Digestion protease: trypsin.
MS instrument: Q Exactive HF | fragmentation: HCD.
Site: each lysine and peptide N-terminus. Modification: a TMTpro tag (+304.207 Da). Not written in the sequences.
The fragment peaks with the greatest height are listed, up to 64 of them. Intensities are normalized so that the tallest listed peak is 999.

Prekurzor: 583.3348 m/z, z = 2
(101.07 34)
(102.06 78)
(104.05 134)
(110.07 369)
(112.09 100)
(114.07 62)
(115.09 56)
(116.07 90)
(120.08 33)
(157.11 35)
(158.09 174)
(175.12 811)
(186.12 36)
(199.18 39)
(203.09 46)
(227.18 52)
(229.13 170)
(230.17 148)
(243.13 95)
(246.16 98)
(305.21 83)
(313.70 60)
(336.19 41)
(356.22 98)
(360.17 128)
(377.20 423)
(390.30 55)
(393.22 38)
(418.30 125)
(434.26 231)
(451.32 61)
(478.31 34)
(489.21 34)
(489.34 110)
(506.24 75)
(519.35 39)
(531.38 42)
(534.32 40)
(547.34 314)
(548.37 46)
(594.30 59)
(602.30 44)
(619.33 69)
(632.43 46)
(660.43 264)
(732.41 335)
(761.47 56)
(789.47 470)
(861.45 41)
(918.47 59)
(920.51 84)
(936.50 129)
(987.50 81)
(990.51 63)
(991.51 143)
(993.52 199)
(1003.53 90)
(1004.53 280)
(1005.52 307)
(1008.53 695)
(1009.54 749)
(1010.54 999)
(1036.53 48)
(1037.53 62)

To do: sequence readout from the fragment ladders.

The precursor appears at m/z 583.3348 with charge 2+; its neutral mass is 1164.655 Da.

y fragments, read from the C-terminus, starting with one water and one proton (19.018):
y1 175.12: +156.10 = R
y2 246.16: +71.04 = A
y3 377.20: +131.04 = M
y4 506.24: +129.04 = E
y5 619.33: +113.09 = L/I
y6 732.41: +113.08 = L/I
MH+ - last y ion: 433.25 = E with the terminal +304.21

b series | from N-terminus | start H+ (1.007):
b1 434.26: +433.25 = E with the terminal +304.21
b2 547.34: +113.08 = L/I
b3 660.43: +113.09 = L/I
b4 789.47: +129.04 = E
b5 920.51: +131.04 = M
MH+ minus water minus the last b ion: 227.14 = perhaps A + R, or L/I + N, or Q + V (order unknown)

The assignment is ELLEMAR, and calculation gives its mass as 1164.650 Da. These steps cannot tell L from I.

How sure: 99%
Matched peaks: 102.06 immonium E, 104.05 immonium M, 112.09 immonium R-NH3, 157.11 y1-H2O, 158.09 y1-NH3, 175.12 y1, 229.13 y2-NH3, 246.16 y2, 305.21 cleaved tag, 356.22 int(LLE), 360.17 y3-NH3, 377.20 y3, 434.26 b1, 489.21 y4-NH3, 506.24 y4, 519.35 a2, 547.34 b2, 602.30 y5-NH3, 619.33 y5, 632.43 a3, 660.43 b3, 732.41 y6, 761.47 a4, 789.47 b4, 920.51 b5